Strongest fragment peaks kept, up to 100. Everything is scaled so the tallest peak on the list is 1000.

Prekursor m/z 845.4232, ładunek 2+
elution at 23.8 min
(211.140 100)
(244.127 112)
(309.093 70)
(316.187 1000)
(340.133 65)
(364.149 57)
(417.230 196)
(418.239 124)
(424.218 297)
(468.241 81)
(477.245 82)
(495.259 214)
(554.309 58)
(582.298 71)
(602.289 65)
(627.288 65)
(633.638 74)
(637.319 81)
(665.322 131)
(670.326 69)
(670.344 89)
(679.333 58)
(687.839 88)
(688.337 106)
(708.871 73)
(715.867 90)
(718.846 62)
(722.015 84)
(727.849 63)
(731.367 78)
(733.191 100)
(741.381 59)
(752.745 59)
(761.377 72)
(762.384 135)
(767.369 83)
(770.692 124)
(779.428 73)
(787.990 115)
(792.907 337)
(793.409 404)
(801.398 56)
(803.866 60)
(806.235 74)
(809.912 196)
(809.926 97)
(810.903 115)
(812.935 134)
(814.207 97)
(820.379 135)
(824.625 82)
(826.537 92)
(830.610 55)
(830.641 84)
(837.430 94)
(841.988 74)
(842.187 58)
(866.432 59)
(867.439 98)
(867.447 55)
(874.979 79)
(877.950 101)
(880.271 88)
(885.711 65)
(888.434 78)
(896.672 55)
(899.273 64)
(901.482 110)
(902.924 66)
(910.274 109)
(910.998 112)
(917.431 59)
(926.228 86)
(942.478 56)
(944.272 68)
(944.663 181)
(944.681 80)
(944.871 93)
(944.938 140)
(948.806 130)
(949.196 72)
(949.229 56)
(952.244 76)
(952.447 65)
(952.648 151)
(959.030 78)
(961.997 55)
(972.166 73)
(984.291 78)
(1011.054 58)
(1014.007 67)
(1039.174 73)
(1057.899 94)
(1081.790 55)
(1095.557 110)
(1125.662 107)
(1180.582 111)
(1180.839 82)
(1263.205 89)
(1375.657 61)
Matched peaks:
y3	316.19
y4	417.23
y15^2	761.38
y16^2	809.91
b5	424.22
b6	495.26
b7	582.30
b10	917.43
b13^2	637.32
b14^2	687.84
b16^2	792.91
y16-NH3^2	801.40
b6-H2O	477.25
b8-H2O	665.32
b14-NH3^2	679.33
b15-NH3^2	727.85
b14^2+i	688.34
b16^2+i	793.41
Call: APPSAASTFSREATPLS
Match confidence: 99%
Mods: none; Precursor mass error: -3.0 ppm; Species: Mus musculus

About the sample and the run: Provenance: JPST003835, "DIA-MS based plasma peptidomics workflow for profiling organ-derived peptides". The biological material was derived from Mus musculus. Sample conditions: material: kidney; extract: endogenous peptide extract. Sample preparation did not include digestion with a protease. Data were collected on timsTOF HT.